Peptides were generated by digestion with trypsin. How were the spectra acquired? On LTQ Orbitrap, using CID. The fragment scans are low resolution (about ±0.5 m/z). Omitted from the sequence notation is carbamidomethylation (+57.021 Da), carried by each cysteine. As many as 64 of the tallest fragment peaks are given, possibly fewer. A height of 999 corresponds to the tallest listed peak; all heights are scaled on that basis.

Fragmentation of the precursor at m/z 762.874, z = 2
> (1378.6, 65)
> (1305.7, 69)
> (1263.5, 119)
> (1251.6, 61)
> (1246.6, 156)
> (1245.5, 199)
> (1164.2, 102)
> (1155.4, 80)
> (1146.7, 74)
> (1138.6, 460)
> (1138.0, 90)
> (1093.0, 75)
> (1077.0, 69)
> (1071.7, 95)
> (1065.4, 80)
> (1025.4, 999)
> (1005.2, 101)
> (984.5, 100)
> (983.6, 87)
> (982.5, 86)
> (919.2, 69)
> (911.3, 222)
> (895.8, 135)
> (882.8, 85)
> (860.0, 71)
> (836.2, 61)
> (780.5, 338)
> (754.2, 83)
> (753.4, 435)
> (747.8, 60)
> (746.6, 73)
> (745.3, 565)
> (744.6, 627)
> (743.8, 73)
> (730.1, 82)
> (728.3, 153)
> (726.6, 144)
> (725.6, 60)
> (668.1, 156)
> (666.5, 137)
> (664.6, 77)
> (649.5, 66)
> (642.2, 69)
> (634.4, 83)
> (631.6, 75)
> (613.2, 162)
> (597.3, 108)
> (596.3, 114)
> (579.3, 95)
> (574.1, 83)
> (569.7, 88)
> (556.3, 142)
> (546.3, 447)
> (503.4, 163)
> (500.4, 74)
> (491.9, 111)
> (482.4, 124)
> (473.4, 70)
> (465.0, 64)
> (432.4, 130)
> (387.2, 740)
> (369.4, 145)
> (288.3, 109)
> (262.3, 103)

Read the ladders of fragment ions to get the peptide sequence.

The precursor m/z of 762.874 at charge 2+ translates to a neutral mass of 1523.733 Da.

Reading the y ions from the C-terminus, with water plus a proton (19.018) as the start:
y2 262.3: +243.3 = tentatively D + K/Q, or E + N, or G + W, or R + S, order unknown
y4 432.4: +170.1 = tentatively A + V, or G + L/I, order unknown
y5 503.4: +71.0 = A
y6 666.5: +163.1 = Y
y7 780.5: +114.0 = N
y8 911.3: +130.8 = M
y9 1025.4: +114.1 = N
y10 1138.6: +113.2 = L/I
y11 1251.6: +113.0 = L/I
The whole peptide (MH+) lies 273.1 above the last y ion, matching tentatively C(+57.02) + L/I, or S + W, order unknown

Beginning at a proton (1.007), read the b ions from the N-terminus:
b ion 387.2: +386.2 = a gap of unknown composition
b ion 500.4: +113.2 = L/I
b ion 745.3: +244.9 = tentatively M + N, order unknown
b ion 1263.5: +518.2 = a gap of unknown composition
b ion 1378.6: +115.1 = D
Interval from the last b ion to the full peptide (MH+ less H2O): 128.1 = K/Q

These singly charged ions give only part of the sequence: <gap 273.1>LLNMNYA<gap 170.1>D(K/Q). Any L could be I.

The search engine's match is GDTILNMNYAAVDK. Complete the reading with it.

The gap of 273.1 is GDT, calculated 273.096.
The gap of 170.1 is AV, calculated 170.106.
Calculated mass 1523.729 Da; observed 1523.733 Da.

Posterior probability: 99%
Annotated peaks: y2 262.3, b4-18 369.4, b4 387.2, y4 432.4, b5-18 482.4, b5 500.4, y5 503.4, y10^2 569.7, b6-18 596.3, y6-17 649.5, y6 666.5, y12-18^2 668.1, y13-18^2 725.6, b7-17 728.3, b7 745.3, prec-18^2 753.4, y7 780.5, y8 911.3, y9 1025.4, y10 1138.6, b11-18 1146.7, y11 1251.6, b12 1263.5, b13 1378.6